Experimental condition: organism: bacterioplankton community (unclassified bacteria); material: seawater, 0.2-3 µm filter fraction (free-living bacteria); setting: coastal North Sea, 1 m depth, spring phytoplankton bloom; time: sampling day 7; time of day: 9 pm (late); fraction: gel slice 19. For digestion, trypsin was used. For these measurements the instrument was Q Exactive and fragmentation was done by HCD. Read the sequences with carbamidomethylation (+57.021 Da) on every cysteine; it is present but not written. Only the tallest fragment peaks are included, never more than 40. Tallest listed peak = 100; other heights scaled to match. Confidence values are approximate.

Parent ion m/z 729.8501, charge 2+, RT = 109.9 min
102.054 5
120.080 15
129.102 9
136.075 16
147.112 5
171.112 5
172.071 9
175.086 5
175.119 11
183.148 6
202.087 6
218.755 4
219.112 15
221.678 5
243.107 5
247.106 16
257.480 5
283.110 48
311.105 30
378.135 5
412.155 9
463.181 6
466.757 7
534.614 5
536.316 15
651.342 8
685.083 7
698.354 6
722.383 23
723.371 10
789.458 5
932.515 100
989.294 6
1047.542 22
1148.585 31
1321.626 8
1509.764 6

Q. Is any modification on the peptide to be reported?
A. Yes. Present: oxidation on M1.

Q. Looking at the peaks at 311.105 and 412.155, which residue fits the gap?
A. They sit 101.050 apart, and that matches threonine (T) (residue mass 101.048).

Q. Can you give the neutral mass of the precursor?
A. Neutral mass: 1457.686 Da; formula: (m/z − 1.00728) × 2.

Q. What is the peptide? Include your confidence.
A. M[Oxidation]YTDPIADFLTR
Match probability: 0.99
Other candidates: none found

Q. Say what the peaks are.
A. {"120.080": "immonium F", "136.075": "immonium Y", "175.119": "y1", "247.106": "b2-CH4SO", "283.110": "a2", "311.105": "b2", "412.155": "b3", "463.181": "b4-CH4SO", "466.757": "y8(2+)", "536.316": "y4", "651.342": "y5", "722.383": "y6", "932.515": "y8", "1047.542": "y9", "1148.585": "y10"}